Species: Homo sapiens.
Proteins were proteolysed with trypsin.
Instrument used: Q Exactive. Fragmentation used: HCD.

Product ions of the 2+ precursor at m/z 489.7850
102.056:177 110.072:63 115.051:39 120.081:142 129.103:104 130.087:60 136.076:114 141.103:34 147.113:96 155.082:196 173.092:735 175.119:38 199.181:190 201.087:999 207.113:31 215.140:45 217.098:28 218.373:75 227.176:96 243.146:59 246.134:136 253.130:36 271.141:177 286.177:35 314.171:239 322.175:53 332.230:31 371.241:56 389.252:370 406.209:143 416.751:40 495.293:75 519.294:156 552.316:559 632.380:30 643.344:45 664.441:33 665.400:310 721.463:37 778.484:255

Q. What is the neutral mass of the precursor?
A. The expression (m/z − 1.00728) × 2 evaluates to 977.555 Da.

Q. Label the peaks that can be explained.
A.
  102.056 imm E
  129.103 y1-H2O
  130.087 y1-NH3
  136.076 imm Y
  147.113 y1
  173.092 a2
  199.181 int(LL-CO)
  201.087 b2
  227.176 int(LL)
  286.177 a3
  314.171 b3
  371.241 y2-H2O
  389.252 y2
  406.209 int(YK(+114.04))
  519.294 int(LYK(+114.04))
  552.316 y3
  632.380 int(LLYK(+114.04))
  665.400 y4
  778.484 y5

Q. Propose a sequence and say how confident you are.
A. AELLYK(+114.04)K, secure, 99%

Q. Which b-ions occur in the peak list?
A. b2 and b3.

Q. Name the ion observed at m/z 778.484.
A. The ion y5 accounts for m/z 778.484: the last 5 residues (LLYKK), charge 1+.

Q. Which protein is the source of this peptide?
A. Histidine--tRNA ligase, cytoplasmic (HARS1, P12081), residues 438 to 444.

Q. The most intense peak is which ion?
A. The peak at m/z 201.087 is assigned to b2, which represents the first 2 residues (AE), charge 1+.